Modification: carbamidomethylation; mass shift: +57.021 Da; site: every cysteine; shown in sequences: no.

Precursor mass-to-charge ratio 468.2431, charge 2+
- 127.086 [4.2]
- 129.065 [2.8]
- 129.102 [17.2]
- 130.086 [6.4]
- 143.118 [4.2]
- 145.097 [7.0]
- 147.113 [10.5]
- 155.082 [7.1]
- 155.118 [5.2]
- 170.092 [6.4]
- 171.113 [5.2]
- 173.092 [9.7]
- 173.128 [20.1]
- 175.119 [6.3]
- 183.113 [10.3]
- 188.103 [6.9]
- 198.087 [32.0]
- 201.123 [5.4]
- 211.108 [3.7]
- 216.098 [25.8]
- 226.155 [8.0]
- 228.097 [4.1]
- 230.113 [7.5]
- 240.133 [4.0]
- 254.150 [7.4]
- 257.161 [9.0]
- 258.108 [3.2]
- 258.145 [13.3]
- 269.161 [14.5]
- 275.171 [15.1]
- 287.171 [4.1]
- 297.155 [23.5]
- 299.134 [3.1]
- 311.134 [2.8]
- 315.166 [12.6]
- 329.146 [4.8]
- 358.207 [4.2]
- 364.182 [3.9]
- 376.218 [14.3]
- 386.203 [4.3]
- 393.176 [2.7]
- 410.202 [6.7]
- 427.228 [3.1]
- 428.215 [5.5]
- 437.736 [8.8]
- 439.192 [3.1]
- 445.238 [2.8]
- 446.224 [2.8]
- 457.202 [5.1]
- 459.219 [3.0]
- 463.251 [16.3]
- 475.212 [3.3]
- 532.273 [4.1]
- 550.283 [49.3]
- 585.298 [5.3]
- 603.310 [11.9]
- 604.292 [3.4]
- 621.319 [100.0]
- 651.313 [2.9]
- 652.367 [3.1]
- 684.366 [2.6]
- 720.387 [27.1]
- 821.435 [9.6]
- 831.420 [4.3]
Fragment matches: 147.113 (y1 +K), 275.171 (y2 +Q), 376.218 (y3 +T), 463.251 (y4 +S), 550.283 (y5 +S), 621.319 (y6 +A), 720.387 (y7 +V), 821.435 (y8 +T), 216.098 (b2 +[Carbamyl]-AT), 315.166 (b3 +V), 386.203 (b4 +A), 129.102 (y1-H2O), 130.086 (y1-NH3), 257.161 (y2-H2O), 258.145 (y2-NH3), 358.207 (y3-H2O), 445.238 (y4-H2O), 446.224 (y4-NH3), 532.273 (y5-H2O), 603.310 (y6-H2O), 604.292 (y6-NH3), 198.087 (b2-H2O), 297.155 (b3-H2O), 188.103 (a2), 287.171 (a3), 143.118 (int(VA-CO)), 171.113 (int(VA)), 173.128 (int(TV-CO)), 183.113 (int(TV-H2O)), 201.123 (int(TV)), 230.113 (int(TQ))
Peptide candidates:
1. [Carbamyl]-ATVASSTQK, 99%
Intensity explained: 74%; Cleavages seen: 8 of 8; Source protein: Septin-9 (SEPTIN9, Q9UHD8); Neutral mass: 934.472 Da; Order taken from the database: none

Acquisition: Taxonomy: Homo sapiens. Recorded for this sample: clinical group: histologically normal; time: adult; material: CD4+ T cells; extract: basic reversed-phase peptide fractionation; method: basic reversed-phase fractionation, LTQ Orbitrap Elite; fraction: 03. Digestion enzyme: trypsin. Fragmentation | HCD.